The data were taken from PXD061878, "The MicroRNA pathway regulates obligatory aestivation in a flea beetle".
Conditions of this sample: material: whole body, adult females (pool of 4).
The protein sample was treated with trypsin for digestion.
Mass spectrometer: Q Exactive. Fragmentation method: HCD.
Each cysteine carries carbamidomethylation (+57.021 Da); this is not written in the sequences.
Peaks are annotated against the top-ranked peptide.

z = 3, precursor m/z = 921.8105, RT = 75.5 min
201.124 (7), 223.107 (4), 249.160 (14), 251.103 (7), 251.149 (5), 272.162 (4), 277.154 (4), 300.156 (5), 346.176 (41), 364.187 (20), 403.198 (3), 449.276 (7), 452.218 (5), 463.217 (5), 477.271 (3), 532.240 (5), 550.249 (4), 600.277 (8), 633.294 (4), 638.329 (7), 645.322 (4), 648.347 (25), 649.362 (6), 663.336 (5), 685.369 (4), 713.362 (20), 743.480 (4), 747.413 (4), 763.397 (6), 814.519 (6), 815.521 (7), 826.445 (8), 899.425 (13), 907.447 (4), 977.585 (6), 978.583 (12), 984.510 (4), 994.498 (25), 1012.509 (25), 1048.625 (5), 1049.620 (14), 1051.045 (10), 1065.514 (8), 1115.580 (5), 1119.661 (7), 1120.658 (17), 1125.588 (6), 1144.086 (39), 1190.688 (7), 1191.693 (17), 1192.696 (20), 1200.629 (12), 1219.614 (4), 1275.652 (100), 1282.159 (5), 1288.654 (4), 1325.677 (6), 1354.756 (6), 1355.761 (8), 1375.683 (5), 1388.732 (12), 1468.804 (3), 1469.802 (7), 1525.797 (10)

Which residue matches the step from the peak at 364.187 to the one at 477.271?
The gap equals 113.084 and corresponds to leucine or isoleucine (L/I), which has a residue mass of 113.084.

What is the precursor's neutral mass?
2762.410 Da, obtained as 3 × (m/z − 1.00728).

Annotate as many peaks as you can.
m/z 201.124: b(2)
m/z 223.107: internal SY-CO
m/z 249.160: internal YI-CO
m/z 251.103: internal SY
m/z 251.149: internal IH
m/z 277.154: internal YI
m/z 300.156: internal IGE
m/z 346.176: b(3)-H2O
m/z 364.187: b(3)
m/z 449.276: a(4)
m/z 452.218: y(3)
m/z 463.217: internal YIGE
m/z 477.271: b(4)
m/z 638.329: y(11)++
m/z 645.322: b(6)-H2O
m/z 648.347: y(5)
m/z 663.336: b(6)
m/z 747.413: y(6)
m/z 763.397: y(13)++
m/z 907.447: y(7)
m/z 994.498: y(17)++
m/z 1051.045: y(18)++
m/z 1065.514: y(9)
m/z 1115.580: y(19)++
m/z 1144.086: y(20)++
m/z 1200.629: y(21)++
m/z 1275.652: y(11)
m/z 1282.159: y(22)++
m/z 1325.677: y(23)++
m/z 1375.683: b(12)
m/z 1388.732: y(12)
m/z 1525.797: y(13)

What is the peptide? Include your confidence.
ISYIGELGYEIHIPLASCVPVYNR (confidence 99%)
Further peaks fit a co-eluting peptide: TGLTNYAAAYATGLLLAR (2+), giving b(3) 272.162, y(7) 743.480, y(8) 814.519, y(9) 977.585, y(12) 1190.688